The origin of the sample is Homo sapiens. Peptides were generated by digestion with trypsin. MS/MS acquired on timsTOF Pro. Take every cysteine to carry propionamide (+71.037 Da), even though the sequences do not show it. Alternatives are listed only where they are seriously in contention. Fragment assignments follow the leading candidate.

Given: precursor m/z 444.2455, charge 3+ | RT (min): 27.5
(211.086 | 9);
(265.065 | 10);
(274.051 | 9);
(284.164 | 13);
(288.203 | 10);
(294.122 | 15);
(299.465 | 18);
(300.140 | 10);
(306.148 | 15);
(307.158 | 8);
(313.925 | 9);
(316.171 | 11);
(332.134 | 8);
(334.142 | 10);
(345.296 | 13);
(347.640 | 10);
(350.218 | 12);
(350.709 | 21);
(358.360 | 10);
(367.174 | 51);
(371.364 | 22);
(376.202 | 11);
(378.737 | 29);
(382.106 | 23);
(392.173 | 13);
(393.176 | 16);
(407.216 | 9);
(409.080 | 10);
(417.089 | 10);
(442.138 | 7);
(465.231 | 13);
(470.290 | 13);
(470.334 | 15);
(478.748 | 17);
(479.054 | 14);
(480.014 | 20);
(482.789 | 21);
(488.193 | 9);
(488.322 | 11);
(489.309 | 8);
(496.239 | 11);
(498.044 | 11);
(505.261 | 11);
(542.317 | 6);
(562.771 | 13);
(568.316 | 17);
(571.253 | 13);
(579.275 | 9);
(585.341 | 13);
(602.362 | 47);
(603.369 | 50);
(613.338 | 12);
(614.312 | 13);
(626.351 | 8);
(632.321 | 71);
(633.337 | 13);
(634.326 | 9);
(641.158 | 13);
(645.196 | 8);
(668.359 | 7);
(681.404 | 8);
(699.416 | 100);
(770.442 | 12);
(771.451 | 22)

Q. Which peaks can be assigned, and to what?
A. y2 = 288.203; y6(2+) = 350.218; b3 = 367.174; y9(2+) = 482.789; y4 = 488.322; y5-NH3 = 585.341; y5 = 602.362; b6-H2O = 614.312; b6 = 632.321; y6-H2O = 681.404; y6 = 699.416; y7 = 770.442

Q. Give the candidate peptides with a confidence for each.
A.
- THQPPAPNSLIR, 0.99